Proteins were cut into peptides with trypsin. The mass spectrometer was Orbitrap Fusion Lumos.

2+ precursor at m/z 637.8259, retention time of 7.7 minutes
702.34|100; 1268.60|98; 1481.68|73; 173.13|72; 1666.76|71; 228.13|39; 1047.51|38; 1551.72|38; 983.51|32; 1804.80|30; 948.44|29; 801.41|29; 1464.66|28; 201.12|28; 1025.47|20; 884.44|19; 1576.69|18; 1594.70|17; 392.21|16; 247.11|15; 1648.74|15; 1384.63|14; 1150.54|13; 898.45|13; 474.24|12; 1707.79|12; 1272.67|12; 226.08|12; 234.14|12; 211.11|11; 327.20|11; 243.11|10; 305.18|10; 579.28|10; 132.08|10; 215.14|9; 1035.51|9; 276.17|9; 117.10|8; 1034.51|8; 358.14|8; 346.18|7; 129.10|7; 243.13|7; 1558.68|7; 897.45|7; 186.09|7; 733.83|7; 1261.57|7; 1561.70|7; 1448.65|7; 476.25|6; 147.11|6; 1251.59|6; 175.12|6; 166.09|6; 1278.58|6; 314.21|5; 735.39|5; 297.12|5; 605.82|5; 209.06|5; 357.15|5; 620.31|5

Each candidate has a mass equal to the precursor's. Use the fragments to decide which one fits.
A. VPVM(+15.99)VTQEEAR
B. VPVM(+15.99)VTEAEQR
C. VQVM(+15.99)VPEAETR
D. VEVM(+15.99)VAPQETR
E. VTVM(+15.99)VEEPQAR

The answer is VQVM(+15.99)VPEAETR, option C. Count the b and y ions that match: 1 for A, 1 for B, 10 for C, 3 for D and 2 for E.

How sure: 99%
Ion assignments: 175.12 = y1 +R; 276.17 = y2 +T; 476.25 = y4 +AE; 702.34 = y6 +PE; 801.41 = y7 +V; 948.44 = y8 +M(+15.99); 1047.51 = y9 +V; 228.13 = b2 +VQ; 327.20 = b3 +V; 474.24 = b4 +M(+15.99); 884.44 = y8-CH4SO; 983.51 = y9-CH4SO; 579.28 = y10-H2O++; 211.11 = b2-NH3; 605.82 = precursor-CH4SO++; 346.18 = VM(+15.99)V internal